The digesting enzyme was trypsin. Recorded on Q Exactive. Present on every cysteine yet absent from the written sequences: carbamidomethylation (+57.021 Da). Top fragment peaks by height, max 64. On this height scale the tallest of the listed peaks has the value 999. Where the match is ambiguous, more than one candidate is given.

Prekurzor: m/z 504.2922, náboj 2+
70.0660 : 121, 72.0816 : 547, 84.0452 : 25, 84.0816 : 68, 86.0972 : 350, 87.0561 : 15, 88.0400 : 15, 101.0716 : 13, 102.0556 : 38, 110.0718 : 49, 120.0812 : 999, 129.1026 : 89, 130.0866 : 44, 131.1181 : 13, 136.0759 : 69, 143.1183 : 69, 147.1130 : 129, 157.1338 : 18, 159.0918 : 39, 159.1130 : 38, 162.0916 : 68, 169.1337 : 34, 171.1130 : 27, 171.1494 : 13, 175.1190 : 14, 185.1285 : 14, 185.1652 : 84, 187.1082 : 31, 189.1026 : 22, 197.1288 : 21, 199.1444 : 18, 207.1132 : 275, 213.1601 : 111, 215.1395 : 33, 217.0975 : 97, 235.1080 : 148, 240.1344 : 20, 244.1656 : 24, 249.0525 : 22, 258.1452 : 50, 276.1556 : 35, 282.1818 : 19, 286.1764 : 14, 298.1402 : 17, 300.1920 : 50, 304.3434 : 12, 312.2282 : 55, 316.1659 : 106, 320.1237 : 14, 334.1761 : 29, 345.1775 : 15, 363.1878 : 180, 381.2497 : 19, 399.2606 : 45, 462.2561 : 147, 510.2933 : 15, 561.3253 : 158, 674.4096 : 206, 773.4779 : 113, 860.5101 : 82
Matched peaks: 147.1130 = y(1) +K | 276.1556 = y(2) +E | 363.1878 = y(3) +S | 462.2561 = y(4) +V | 561.3253 = y(5) +V | 674.4096 = y(6) +L | 773.4779 = y(7) +V | 860.5101 = y(8) +S | 235.1080 = b(2) +FS | 334.1761 = b(3) +V | 129.1026 = y(1)-H2O | 130.0866 = y(1)-NH3 | 258.1452 = y(2)-H2O | 345.1775 = y(3)-H2O | 217.0975 = b(2)-H2O | 316.1659 = b(3)-H2O | 207.1132 = a(2) | 159.1130 = int. SV-CO | 171.1494 = int. VV-CO | 185.1652 = int. VL-CO | 187.1082 = int. SV | 199.1444 = int. VV | 213.1601 = int. VL | 282.1818 = int. SVL-H2O | 286.1764 = int. VVS | 300.1920 = int. SVL | 312.2282 = int. VLV | 399.2606 = int. SVLV | 72.0816 = immonium V | 84.0452 = immonium E-H2O | 84.0816 = immonium K-NH3 | 86.0972 = immonium L/I | 102.0556 = immonium E | 120.0812 = immonium F
Best candidate: FSVLVVSEK, confident
Mods: none; Calculated mass: 1006.5699 Da; Explained intensity: 85%; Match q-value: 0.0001; Stretches of unproven order: none